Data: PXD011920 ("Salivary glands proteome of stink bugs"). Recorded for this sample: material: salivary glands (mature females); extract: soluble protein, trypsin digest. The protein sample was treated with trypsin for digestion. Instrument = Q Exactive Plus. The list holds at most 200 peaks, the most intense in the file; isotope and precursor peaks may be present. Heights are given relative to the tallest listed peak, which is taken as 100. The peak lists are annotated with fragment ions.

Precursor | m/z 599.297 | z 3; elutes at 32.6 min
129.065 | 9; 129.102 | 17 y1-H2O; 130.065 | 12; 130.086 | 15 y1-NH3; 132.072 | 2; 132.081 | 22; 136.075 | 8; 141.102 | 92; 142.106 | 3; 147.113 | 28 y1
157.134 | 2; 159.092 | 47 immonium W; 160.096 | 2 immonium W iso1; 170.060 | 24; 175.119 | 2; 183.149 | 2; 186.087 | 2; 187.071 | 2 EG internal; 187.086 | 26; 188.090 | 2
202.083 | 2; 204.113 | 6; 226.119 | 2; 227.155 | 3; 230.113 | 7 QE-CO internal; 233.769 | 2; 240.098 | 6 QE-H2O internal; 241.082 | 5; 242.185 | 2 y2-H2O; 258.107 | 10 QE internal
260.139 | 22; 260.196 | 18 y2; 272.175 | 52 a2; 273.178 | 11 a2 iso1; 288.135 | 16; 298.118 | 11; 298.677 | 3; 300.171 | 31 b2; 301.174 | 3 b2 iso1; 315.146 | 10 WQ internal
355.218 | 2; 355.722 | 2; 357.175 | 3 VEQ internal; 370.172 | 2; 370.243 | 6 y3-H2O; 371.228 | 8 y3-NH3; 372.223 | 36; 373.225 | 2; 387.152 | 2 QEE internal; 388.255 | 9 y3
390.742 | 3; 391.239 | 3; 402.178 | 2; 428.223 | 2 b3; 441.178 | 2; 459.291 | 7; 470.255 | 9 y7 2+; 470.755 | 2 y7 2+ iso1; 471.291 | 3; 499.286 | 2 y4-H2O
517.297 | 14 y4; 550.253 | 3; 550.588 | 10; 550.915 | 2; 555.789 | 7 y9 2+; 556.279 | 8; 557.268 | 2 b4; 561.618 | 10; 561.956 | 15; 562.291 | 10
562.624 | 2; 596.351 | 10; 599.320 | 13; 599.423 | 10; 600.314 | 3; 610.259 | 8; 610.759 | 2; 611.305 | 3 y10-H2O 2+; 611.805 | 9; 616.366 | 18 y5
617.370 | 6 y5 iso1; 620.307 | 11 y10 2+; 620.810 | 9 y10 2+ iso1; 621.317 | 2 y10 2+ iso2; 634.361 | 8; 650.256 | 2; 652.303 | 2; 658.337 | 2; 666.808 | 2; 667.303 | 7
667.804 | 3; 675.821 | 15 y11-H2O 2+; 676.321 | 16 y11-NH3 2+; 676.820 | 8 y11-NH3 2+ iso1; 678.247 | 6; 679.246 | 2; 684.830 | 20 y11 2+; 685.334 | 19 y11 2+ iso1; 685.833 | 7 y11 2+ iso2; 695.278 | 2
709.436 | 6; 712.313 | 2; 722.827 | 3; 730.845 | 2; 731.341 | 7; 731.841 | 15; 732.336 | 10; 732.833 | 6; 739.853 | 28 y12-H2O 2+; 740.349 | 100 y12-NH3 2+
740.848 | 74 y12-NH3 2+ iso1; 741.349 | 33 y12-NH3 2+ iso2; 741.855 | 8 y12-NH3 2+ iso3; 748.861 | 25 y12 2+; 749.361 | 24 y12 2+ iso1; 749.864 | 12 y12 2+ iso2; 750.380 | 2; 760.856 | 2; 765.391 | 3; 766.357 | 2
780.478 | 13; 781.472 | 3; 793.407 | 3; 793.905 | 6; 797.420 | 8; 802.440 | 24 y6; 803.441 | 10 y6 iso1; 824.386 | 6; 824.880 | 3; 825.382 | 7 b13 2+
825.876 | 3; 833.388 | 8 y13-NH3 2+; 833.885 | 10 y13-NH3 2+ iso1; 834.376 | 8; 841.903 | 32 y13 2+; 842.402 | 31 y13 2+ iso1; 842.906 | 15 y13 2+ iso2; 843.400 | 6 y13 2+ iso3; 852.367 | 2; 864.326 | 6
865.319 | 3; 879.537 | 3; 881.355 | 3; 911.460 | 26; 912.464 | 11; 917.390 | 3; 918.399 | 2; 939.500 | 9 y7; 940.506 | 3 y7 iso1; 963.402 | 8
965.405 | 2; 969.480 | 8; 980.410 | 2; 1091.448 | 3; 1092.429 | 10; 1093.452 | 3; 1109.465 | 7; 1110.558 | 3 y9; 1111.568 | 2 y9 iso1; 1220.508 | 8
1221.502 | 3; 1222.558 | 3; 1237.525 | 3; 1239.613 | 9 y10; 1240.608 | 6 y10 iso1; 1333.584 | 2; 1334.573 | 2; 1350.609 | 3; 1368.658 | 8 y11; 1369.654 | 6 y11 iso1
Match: IWQEEGNHWVEQIK
Assignment confidence: 0.99
Calculated mass: 1794.8689 Da
Bonds covered: 12 of 13
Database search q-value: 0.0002
Neutral mass: 1794.869 Da
Stretches of unproven order: G6-N7